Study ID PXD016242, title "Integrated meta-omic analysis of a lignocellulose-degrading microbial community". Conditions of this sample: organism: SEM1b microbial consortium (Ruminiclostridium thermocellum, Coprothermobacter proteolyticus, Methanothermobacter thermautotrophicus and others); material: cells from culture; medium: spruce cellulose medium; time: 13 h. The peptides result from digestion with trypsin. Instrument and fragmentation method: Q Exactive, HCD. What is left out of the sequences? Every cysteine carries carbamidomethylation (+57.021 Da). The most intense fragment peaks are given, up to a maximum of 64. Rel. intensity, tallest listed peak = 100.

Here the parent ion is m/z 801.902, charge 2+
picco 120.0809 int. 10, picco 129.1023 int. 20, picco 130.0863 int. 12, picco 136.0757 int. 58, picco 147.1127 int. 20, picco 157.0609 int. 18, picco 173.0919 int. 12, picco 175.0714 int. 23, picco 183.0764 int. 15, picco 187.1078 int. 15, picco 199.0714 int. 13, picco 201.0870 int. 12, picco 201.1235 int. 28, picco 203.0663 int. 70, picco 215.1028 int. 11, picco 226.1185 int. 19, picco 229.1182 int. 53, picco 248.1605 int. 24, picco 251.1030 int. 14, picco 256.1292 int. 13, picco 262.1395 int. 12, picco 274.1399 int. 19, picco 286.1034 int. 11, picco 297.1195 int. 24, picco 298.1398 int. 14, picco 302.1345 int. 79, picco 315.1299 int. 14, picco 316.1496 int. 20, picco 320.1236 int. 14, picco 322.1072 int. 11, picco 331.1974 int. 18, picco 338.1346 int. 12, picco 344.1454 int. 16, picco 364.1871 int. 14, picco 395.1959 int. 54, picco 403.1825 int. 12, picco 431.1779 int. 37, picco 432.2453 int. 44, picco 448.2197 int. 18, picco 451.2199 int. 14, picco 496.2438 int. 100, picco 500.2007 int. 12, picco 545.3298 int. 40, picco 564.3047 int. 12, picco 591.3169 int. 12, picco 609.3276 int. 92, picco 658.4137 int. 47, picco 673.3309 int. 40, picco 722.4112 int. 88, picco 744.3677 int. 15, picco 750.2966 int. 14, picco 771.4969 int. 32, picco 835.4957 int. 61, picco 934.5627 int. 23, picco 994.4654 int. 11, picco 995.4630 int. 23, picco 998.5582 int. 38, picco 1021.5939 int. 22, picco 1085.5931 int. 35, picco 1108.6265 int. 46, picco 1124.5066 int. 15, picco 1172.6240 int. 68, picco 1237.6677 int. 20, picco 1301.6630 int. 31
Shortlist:
1. SDVESSYIILTM(ox)TK (confident)
Modifications: oxidation on M12; Calculated mass: 1601.7858 Da; Share of listed intensity explained: 83%; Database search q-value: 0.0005; From protein: Protein tyrosine phosphatase (Cthe_2596, A3DIL7); Observed mass: 1601.789 Da; Order not fixed by the main ion series: S1-D2
Fragment assignments: {"y4": 496.2438, "y5": 609.3276, "y6": 722.4112, "b3": 302.1345, "b2": 203.0663, "y10": 1172.6240, "y7": 835.4957, "immonium Y": 136.0757, "y3": 395.1959, "VE internal": 229.1182, "y6-CH4SO": 658.4137, "y10-CH4SO": 1108.6265, "y4-CH4SO": 432.2453, "y5-CH4SO": 545.3298, "y8": 998.5582, "b4": 431.1779, "y9": 1085.5931, "y7-CH4SO": 771.4969, "y11": 1301.6630, "VE-CO internal": 201.1235, "y2": 248.1605, "y8-CH4SO": 934.5627, "a2": 175.0714, "y9-CH4SO": 1021.5939, "VES internal": 316.1496, "y1": 147.1127, "y1-H2O": 129.1023, "y11-CH4SO": 1237.6677, "a3": 274.1399, "y3-CH4SO": 331.1974, "DVE internal": 344.1454, "DV-CO internal": 187.1078, "b7-H2O": 750.2966, "SYI internal": 364.1871, "SY internal": 251.1030, "VES-H2O internal": 298.1398, "SSYI internal": 451.2199, "SSY-H2O internal": 320.1236, "SSY internal": 338.1346, "y5-H2O": 591.3169, "a4": 403.1825, "b5-H2O": 500.2007, "y1-NH3": 130.0863, "b9": 994.4654, "DV internal": 215.1028}